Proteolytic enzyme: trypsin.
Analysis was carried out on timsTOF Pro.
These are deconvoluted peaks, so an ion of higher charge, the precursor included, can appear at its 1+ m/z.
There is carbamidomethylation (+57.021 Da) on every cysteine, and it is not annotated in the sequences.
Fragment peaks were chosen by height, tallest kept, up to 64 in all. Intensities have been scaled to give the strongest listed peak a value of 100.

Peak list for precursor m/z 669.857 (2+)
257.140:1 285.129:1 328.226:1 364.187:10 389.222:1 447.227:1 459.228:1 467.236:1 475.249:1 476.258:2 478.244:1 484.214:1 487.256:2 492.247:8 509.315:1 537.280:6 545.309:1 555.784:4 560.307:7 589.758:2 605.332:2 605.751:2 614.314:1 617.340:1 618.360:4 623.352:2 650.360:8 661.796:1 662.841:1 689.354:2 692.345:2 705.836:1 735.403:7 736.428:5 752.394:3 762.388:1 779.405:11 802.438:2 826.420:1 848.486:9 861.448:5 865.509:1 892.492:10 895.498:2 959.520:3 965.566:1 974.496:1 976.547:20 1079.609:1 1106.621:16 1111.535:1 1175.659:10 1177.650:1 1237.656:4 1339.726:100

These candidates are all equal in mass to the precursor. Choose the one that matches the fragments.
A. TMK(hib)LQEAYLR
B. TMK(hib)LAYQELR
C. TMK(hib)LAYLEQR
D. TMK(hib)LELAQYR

D

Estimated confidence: 90%
Ion assignments: b3 at 447.227; y4 at 537.280; b4 at 560.307; y5 at 650.360; b5 at 689.354; y6-NH3 at 762.388; y6 at 779.405; b6 at 802.438; y7 at 892.492; y8 at 1106.621; y9 at 1237.656